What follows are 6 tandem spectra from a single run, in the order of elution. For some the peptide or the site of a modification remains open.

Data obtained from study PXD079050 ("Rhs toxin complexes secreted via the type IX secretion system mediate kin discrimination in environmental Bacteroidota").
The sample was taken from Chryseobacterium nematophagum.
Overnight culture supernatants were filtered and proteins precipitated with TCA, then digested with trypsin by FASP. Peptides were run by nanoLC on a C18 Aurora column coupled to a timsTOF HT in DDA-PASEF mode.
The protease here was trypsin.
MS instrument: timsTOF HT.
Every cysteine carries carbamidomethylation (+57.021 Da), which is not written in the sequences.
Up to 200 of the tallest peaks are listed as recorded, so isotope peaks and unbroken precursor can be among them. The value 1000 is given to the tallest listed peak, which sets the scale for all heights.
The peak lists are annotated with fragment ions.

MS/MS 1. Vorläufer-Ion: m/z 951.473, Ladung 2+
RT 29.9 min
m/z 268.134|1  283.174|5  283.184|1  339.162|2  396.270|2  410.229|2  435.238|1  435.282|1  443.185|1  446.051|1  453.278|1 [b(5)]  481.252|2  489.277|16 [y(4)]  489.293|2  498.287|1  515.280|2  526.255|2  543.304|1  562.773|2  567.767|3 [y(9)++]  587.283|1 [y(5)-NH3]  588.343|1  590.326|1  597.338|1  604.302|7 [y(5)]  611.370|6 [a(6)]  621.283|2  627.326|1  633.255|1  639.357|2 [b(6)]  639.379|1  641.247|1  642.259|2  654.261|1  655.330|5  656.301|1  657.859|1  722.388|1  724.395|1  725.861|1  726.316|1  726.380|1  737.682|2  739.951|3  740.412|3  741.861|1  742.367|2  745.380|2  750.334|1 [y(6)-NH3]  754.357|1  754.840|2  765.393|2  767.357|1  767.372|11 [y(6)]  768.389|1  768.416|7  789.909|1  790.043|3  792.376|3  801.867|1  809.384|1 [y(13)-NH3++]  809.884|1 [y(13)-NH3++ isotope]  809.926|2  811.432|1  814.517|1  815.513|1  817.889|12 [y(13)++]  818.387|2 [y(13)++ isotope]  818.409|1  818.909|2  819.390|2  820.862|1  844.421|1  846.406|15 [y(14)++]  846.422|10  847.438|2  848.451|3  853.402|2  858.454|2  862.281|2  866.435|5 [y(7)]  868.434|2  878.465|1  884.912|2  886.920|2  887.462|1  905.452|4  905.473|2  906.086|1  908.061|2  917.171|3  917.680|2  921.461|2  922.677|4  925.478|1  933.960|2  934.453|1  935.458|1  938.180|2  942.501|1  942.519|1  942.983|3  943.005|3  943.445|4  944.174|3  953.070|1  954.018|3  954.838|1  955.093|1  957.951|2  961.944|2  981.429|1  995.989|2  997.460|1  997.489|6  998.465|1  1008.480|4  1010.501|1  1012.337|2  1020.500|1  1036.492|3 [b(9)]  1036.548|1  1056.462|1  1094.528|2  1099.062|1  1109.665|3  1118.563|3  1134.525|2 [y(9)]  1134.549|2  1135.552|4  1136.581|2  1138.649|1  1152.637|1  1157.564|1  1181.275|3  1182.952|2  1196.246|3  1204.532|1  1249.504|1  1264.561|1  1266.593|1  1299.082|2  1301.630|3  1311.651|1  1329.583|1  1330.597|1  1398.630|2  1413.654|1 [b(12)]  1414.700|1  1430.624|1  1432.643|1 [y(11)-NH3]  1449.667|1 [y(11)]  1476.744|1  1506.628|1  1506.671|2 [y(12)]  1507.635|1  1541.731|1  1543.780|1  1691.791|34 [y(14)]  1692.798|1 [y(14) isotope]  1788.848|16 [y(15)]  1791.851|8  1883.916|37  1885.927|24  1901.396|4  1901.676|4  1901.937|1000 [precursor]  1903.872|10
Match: LPGKGWEHMVYDKADR - 90%
PTMs: none
Share of listed intensity explained: 77%
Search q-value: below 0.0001
Neutral mass: 1900.931 Da

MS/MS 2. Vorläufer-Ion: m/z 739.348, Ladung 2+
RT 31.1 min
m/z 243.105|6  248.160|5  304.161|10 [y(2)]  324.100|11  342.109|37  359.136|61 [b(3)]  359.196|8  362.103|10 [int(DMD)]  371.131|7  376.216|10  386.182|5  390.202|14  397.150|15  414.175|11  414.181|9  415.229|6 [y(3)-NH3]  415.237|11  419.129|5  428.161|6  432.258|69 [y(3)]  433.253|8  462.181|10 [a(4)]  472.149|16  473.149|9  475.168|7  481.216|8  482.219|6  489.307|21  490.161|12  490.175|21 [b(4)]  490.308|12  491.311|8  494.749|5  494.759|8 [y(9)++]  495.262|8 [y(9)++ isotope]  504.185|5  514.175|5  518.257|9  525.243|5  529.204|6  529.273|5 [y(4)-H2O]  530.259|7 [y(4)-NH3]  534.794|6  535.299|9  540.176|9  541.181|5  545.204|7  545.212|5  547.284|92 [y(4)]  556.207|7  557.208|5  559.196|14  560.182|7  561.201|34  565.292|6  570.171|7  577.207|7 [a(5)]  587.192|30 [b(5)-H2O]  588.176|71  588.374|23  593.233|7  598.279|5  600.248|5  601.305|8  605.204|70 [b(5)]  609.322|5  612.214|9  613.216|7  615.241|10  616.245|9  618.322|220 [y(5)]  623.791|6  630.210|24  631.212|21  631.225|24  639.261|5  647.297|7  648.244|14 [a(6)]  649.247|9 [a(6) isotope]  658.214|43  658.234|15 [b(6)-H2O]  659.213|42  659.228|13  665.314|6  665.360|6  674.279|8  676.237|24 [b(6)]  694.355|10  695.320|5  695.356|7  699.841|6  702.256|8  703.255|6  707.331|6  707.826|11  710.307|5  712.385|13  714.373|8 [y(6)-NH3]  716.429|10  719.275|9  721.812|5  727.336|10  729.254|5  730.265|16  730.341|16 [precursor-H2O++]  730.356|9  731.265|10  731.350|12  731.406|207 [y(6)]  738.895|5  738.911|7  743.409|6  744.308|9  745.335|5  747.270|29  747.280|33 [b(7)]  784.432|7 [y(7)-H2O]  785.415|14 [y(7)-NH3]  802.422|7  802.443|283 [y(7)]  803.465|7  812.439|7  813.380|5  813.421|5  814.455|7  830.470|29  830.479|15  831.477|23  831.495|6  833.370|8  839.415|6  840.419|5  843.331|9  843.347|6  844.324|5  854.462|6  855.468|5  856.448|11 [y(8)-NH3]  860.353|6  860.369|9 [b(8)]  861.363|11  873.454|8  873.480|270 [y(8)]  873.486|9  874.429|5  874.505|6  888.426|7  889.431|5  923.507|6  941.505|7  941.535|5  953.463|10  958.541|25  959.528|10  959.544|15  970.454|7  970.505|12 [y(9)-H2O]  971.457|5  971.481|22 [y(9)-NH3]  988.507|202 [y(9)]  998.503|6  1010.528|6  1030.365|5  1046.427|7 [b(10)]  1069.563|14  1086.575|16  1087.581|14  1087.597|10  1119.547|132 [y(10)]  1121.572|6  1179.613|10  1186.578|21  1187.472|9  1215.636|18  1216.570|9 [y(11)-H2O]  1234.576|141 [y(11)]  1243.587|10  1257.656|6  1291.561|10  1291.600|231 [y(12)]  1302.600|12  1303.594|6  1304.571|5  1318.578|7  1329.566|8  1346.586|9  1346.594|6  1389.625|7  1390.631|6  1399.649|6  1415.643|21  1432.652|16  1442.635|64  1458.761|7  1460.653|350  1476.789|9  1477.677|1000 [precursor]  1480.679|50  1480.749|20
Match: WGDMDAALADKER - 99%
PTMs: none
Share of listed intensity explained: 61%
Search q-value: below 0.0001
Protein's organism: Chryseobacterium nematophagum
Neutral mass: 1476.681 Da
Probably mixed in: FLEQQNQVLQTK/2 at m/z 738.40, with y(2) 248.16, b(3) 390.20, y(4) 489.31, y(5) 588.37, y(6) 716.43, y(7) 830.48, b(7) 888.43, y(10) 1215.64

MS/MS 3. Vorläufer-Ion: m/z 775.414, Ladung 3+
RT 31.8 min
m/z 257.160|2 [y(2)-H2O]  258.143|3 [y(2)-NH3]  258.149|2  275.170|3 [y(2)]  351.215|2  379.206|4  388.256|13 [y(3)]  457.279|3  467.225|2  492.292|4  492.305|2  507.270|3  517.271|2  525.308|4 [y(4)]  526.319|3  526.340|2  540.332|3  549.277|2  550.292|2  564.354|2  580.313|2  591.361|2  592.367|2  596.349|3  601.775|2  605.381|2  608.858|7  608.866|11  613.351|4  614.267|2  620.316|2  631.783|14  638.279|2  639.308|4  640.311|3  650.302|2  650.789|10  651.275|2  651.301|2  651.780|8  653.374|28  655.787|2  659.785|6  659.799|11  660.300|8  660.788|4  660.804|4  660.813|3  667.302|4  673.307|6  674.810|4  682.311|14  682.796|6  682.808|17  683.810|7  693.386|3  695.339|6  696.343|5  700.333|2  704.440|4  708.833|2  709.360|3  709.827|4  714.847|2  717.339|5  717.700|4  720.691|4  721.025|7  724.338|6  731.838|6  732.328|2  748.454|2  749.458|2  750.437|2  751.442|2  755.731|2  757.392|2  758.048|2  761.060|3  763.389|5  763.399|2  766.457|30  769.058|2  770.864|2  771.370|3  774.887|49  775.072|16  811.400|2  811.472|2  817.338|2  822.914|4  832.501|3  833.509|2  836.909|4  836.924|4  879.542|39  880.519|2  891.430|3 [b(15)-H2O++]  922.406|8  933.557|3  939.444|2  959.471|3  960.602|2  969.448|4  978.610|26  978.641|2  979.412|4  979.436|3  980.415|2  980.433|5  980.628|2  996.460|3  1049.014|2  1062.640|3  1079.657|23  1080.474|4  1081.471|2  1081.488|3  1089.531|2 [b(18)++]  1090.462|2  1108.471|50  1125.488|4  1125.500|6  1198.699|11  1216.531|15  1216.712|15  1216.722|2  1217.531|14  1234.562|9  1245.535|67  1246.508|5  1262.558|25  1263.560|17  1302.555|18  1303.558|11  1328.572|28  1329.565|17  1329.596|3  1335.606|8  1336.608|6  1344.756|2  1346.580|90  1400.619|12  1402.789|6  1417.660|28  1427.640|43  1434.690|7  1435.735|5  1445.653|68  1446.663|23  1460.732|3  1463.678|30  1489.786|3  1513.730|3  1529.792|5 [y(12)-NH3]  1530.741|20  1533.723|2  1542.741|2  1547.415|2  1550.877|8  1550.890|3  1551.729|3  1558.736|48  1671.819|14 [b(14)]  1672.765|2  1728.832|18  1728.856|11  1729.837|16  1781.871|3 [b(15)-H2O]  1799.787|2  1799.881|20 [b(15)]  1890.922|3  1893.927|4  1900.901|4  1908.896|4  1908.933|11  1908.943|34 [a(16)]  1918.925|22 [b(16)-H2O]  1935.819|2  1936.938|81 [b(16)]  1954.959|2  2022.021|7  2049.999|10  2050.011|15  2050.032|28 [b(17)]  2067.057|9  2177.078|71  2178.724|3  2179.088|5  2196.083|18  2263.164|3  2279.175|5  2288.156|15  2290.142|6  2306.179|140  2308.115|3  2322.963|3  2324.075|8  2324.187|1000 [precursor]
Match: (pyro)-QTVDHITLDFDQFKKHIQK - 60% / none of these - 40%
Neutral mass: 2323.220 Da

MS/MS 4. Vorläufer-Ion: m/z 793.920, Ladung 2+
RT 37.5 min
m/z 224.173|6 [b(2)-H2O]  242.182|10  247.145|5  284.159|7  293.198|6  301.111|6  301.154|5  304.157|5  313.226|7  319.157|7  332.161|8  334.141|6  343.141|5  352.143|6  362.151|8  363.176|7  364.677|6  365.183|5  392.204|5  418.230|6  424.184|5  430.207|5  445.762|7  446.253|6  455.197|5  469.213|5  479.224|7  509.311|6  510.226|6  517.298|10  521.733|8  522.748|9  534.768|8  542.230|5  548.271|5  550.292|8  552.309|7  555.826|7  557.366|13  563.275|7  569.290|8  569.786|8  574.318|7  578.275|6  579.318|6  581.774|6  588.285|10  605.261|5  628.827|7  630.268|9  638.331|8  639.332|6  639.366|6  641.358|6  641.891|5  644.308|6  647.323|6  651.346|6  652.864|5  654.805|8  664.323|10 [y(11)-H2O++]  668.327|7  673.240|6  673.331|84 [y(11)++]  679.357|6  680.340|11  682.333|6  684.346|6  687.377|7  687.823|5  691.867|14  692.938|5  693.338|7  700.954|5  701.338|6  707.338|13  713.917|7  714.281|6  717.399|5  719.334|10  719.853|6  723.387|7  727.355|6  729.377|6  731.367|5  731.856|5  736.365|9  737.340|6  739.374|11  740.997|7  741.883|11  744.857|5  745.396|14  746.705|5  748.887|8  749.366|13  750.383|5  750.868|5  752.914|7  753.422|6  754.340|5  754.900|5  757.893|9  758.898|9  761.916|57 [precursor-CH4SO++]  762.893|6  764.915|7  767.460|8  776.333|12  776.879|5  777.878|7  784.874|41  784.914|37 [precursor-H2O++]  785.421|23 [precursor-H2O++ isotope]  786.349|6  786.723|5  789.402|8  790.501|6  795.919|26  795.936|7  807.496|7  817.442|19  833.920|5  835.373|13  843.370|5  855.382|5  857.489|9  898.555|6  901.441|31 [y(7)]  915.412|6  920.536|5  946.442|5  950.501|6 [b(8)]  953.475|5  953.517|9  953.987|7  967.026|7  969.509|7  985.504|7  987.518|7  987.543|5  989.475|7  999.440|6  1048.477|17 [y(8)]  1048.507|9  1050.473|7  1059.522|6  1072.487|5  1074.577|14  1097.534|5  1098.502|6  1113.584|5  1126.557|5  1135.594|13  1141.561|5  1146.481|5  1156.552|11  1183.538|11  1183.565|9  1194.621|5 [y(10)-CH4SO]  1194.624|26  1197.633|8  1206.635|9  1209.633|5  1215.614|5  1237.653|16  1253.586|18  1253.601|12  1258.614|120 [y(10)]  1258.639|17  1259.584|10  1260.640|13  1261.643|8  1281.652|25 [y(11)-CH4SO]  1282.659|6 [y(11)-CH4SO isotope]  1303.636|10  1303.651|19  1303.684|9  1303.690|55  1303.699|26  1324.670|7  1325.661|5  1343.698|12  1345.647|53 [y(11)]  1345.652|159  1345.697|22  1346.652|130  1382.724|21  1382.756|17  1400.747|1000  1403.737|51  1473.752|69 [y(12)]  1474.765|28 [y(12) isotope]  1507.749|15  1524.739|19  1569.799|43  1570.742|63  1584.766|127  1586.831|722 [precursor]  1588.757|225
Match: LKSPIM(ox)YTSFVER - 90%
PTMs: oxidation on M6
Share of listed intensity explained: 28%
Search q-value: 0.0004
Protein's organism: Chryseobacterium nematophagum
Neutral mass: 1585.825 Da
Probably mixed in: TYSYSGLAQTVVDGK/2 at m/z 794.90, with y(4) 418.23, y(5) 517.30, y(8) 817.44, y(10) 987.54, y(11) 1074.58, y(13) 1324.67

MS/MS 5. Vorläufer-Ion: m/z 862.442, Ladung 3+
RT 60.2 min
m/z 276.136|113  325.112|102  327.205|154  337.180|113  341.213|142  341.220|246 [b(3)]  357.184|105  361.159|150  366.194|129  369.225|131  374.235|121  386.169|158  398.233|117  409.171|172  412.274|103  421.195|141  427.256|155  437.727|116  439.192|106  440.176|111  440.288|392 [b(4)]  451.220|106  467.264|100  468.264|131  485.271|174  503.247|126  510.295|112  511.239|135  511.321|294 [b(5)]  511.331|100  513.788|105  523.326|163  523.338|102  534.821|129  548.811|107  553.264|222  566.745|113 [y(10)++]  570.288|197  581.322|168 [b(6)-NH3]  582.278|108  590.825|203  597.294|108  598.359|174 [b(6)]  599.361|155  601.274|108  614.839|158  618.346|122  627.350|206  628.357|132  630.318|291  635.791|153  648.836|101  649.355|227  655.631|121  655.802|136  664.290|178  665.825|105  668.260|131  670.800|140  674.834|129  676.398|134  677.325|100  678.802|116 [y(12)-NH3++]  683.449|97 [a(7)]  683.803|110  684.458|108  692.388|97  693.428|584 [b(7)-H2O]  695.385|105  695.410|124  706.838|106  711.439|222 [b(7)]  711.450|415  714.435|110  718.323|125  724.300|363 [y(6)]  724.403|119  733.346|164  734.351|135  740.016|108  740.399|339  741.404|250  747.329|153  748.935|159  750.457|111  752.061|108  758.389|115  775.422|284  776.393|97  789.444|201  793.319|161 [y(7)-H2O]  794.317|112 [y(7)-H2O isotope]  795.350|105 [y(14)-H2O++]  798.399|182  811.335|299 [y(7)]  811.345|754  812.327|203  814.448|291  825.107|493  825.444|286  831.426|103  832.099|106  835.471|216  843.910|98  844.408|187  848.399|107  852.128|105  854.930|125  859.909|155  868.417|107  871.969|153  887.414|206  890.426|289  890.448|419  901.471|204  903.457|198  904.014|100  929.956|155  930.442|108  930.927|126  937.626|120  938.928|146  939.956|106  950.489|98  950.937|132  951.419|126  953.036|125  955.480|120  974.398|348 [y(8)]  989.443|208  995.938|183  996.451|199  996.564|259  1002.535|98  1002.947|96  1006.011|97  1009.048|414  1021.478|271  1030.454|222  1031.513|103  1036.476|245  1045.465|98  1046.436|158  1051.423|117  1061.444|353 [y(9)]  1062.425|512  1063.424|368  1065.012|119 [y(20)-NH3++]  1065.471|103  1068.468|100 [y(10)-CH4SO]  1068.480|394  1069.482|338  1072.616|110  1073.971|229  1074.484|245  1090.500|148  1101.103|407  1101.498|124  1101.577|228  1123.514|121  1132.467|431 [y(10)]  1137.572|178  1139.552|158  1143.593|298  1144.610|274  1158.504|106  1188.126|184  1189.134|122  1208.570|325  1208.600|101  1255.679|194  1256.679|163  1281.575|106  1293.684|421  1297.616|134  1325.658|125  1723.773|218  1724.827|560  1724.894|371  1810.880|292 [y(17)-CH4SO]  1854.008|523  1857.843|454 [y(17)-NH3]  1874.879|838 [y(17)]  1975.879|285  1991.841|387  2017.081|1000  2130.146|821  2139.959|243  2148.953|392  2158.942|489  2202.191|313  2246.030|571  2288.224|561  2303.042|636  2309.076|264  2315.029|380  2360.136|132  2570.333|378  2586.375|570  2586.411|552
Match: IINVASIPGLSFQLASYSSNNSM(ox)R - 90%
PTMs: oxidation on M23
Share of listed intensity explained: 15%
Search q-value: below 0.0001
Protein's organism: Chryseobacterium nematophagum
Neutral mass: 2584.304 Da

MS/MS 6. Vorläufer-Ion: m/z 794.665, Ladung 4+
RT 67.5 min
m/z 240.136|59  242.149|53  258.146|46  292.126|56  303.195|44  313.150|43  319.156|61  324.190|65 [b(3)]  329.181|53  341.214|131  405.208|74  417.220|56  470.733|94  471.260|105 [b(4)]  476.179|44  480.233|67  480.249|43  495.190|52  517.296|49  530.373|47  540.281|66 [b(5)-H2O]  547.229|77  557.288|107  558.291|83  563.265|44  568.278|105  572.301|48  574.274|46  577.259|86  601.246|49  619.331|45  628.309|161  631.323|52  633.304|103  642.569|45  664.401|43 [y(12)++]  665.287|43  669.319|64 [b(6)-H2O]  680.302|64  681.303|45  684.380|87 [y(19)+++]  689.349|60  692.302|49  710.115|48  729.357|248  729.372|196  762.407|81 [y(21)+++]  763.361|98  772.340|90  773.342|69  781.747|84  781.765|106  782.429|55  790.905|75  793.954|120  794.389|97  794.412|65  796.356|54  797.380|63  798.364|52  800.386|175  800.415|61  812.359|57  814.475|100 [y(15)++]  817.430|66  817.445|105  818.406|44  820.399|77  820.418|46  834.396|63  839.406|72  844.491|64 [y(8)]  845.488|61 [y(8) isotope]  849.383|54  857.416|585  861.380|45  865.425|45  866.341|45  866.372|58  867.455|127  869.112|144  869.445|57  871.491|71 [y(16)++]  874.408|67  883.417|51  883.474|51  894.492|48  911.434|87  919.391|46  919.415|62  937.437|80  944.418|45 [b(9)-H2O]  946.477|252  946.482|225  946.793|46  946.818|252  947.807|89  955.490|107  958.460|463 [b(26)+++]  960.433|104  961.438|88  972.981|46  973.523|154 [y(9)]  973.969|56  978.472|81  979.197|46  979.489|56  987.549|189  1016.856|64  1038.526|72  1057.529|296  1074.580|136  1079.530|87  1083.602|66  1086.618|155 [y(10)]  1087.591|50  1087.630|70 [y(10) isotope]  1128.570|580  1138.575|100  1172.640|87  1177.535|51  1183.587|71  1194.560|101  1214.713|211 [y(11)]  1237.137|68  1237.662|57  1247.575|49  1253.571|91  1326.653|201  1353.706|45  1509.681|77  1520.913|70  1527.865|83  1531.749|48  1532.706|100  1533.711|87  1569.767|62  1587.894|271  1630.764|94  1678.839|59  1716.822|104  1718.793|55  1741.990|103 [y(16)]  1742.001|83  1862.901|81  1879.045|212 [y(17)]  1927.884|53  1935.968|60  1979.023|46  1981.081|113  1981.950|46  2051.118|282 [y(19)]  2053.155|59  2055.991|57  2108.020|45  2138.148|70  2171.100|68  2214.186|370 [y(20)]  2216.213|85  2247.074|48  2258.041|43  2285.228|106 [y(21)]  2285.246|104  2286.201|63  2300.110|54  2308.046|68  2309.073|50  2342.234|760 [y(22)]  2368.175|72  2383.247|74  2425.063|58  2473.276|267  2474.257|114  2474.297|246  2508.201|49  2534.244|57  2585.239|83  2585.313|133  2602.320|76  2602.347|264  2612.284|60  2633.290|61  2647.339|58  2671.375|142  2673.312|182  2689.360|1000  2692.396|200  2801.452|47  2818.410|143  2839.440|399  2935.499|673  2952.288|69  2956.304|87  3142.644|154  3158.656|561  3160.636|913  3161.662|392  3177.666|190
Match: (pyro)-QLVFSEM(ox)GAYATHNVSNIKLENNSIIVGK - 90%
PTMs: cyclisation to pyroglutamate on the N-terminus and oxidation on M7
Share of listed intensity explained: 16%
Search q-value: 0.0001
Protein's organism: Chryseobacterium nematophagum
Neutral mass: 3174.631 Da